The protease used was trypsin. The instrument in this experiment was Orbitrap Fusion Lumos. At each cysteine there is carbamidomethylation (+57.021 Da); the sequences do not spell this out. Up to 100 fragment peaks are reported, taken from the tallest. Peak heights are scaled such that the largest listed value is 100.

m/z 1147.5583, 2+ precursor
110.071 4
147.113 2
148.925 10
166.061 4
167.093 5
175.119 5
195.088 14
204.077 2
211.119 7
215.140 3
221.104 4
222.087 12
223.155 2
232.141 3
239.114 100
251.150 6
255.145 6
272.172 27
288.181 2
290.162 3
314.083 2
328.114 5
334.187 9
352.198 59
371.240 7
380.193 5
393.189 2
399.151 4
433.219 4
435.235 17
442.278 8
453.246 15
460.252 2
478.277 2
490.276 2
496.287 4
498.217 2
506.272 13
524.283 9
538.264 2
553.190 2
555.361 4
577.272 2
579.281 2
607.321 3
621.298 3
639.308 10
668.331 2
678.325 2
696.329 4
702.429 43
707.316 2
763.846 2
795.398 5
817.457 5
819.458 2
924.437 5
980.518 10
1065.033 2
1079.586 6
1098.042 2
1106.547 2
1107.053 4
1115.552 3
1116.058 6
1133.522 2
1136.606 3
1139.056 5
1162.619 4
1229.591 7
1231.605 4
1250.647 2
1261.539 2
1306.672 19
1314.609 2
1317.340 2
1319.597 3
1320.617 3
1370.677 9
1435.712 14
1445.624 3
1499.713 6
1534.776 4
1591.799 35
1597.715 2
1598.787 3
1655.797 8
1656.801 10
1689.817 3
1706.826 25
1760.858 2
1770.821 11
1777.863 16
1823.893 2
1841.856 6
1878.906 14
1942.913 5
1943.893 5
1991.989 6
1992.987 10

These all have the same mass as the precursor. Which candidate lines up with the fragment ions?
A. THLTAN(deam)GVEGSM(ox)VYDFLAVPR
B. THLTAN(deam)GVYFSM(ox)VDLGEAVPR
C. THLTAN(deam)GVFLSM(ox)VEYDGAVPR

(A)
How many b and y ions match? 25 for A, 17 for B and 17 for C.

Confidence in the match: almost certain
What each peak is: y1 at 175.119, y2 at 272.172, y3 at 371.240, y4 at 442.278, y5 at 555.361, y6 at 702.429, y7 at 817.457, y8 at 980.518, y9 at 1079.586, y12 at 1370.677, y13 at 1499.713, y14 at 1598.787, y15 at 1655.797, y16 at 1770.821, y17 at 1841.856, y18 at 1942.913, b2 at 239.114, b3 at 352.198, b4 at 453.246, b5 at 524.283, b6 at 639.308, b7 at 696.329, b8 at 795.398, b9 at 924.437, b13 at 1314.609, y2-NH3 at 255.145, y10-CH4SO at 1162.619, y12-CH4SO at 1306.672, y13-CH4SO at 1435.712, y15-CH4SO at 1591.799, y16-CH4SO at 1706.826, y17-CH4SO at 1777.863, b2-H2O at 221.104, b3-H2O at 334.187, b4-H2O at 435.235, b5-H2O at 506.272, b6-H2O at 621.298, b7-H2O at 678.325, a2 at 211.119, a5 at 496.287, a7 at 668.331, p-CH4SO++ at 1115.552, p-NH3++ at 1139.056, int. LT at 215.140, int. HL-CO at 223.155, int. HL at 251.150, imm H at 110.071, p-CH4SO++ 13C at 1116.058, y15 13C at 1656.801